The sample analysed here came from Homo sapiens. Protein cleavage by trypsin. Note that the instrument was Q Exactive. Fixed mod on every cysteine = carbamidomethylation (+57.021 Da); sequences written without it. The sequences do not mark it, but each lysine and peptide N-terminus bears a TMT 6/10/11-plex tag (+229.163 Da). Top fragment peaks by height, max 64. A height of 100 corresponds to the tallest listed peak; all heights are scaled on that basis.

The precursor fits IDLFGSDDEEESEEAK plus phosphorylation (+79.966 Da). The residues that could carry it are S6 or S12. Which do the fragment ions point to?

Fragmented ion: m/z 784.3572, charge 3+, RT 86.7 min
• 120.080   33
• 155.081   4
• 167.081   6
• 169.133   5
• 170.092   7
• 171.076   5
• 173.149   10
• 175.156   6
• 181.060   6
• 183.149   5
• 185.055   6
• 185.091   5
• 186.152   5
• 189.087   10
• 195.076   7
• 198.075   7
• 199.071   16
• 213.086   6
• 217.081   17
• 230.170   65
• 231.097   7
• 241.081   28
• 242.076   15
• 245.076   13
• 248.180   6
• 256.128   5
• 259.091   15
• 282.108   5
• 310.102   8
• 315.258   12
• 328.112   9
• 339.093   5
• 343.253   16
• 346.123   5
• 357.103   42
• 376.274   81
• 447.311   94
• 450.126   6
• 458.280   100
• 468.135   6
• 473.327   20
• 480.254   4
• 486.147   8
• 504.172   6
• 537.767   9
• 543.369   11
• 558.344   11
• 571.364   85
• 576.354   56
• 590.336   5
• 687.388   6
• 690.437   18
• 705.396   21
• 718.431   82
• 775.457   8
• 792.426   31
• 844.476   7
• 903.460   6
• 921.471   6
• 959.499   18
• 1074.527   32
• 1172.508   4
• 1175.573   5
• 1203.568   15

Take y5 at 792.426, y6 at 921.471 and b8 at 1172.508: this evidence fits S6 and not S12. The modified residue is S6: IDLFGS(ph)DDEEESEEAK.

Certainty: 0.99
Peak identities: 120.080 immonium F | 189.087 int. ES-CO | 199.071 int. ES-H2O | 217.081 int. ES | 230.170 cleaved tag | 231.097 int. EE-CO | 241.081 int. EE-H2O | 245.076 int. DE | 259.091 int. EE | 315.258 a1 | 328.112 int. EES-H2O | 343.253 b1 | 346.123 int. EES | 376.274 y1 | 447.311 y2 | 458.280 b2 | 543.369 a3 | 558.344 y3-H2O | 571.364 b3 | 576.354 y3 | 687.388 y4-H2O | 690.437 a4 | 705.396 y4 | 718.431 b4 | 775.457 b5 | 792.426 y5 | 844.476 b6-H3PO4 | 903.460 y6-H2O | 921.471 y6 | 959.499 b7-H3PO4 | 1074.527 b8-H3PO4 | 1172.508 b8 | 1203.568 b9-H3PO4